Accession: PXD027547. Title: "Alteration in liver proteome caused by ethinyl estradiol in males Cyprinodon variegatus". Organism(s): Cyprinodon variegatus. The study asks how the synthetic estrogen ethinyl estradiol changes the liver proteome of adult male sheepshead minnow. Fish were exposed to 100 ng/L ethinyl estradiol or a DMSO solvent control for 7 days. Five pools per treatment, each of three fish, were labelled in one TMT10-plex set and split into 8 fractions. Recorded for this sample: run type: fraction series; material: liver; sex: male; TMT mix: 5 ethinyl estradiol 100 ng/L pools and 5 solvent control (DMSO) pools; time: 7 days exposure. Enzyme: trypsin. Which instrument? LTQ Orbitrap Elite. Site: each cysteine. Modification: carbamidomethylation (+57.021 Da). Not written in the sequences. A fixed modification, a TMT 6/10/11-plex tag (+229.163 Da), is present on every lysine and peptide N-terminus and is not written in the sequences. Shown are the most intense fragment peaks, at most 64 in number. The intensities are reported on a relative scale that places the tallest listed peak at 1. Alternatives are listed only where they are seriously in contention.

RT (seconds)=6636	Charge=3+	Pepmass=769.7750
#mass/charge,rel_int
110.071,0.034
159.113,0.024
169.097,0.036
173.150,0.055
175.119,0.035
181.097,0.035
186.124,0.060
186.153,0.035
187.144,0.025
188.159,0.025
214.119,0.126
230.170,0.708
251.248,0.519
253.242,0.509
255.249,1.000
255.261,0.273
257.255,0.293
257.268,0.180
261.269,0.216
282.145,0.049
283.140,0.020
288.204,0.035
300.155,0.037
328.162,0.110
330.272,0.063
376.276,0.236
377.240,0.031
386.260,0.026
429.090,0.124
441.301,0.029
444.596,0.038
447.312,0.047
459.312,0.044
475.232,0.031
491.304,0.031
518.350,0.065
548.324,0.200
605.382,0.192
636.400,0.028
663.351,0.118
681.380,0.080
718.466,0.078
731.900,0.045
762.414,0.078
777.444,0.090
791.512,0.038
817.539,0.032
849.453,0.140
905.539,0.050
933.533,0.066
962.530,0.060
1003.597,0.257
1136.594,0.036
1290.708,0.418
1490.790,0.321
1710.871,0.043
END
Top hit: FGKPDATDAEVISAAK
Match confidence: high, 99%
Elemental formula: C95[13C]12H174N21[15N]3O31
Calculated mass: 2306.3090 Da
Explained intensity: 34%
Backbone bonds with an ion: 11 of 15
Source protein: Mitochondrial potassium channel ATP-binding subunit (A0A3Q2ED84)
Residues: 561-576
Species: Cyprinodon variegatus
Precursor neutral mass: 2306.303 Da
Order not fixed by the main ion series: G2-K3, P4-D5, A6-D8
Assignments: 230.170 -> cleaved tag, 282.145 -> internal-AEV-18, 300.155 -> internal-AEV, 376.276 -> y(1), 377.240 -> b(1), 447.312 -> y(2), 518.350 -> y(3), 605.382 -> y(4), 681.380 -> b(9)^2+, 718.466 -> y(5), 791.512 -> b(3), 817.539 -> y(6), 1003.597 -> b(5), 1290.708 -> b(8), 1490.790 -> b(10)